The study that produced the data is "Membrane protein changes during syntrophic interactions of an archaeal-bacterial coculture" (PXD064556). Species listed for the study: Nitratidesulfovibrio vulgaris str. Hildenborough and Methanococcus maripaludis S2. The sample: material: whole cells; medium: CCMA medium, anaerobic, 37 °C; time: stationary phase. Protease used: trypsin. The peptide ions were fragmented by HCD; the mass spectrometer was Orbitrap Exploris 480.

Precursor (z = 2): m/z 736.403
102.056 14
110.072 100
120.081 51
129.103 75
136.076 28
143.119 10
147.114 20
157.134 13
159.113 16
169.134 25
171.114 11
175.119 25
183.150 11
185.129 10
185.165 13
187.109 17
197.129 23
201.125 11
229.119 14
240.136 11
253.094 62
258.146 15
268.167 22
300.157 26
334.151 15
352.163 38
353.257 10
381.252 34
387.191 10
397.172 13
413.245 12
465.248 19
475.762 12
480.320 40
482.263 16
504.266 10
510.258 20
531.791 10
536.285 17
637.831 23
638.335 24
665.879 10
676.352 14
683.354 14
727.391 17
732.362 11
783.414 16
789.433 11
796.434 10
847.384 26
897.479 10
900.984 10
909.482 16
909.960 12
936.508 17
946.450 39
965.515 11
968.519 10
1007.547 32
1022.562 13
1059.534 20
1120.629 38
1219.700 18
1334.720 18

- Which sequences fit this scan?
  HDVIAFLTAVEEK
Estimated confidence: highly likely

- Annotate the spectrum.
  147.11 y1; 504.27 y4; 676.35 y6; 789.43 y7; 936.51 y8; 1007.55 y9; 1120.63 y10; 1219.70 y11; 1334.72 y12; 253.09 b2; 352.16 b3; 465.25 b4; 536.29 b5; 683.35 b6; 796.43 b7; 897.48 b8; 968.52 b9; 129.10 y1-H2O; 258.15 y2-H2O; 387.19 y3-H2O; 334.15 b3-H2O; 475.76 b9-H2O(2+); 727.39 parent-H2O(2+); 143.12 internal-AV-CO; 171.11 internal-AV; 201.13 internal-VE-CO; 229.12 internal-VE; 102.06 immonium E; 110.07 immonium H; 120.08 immonium F
Looks chimeric with: ALDLLVDEDELAR/2 at m/z 736.39, with 175.12 y1; 185.13 b2; 300.16 b3; 847.38 y7; 946.45 y8; 1059.53 y9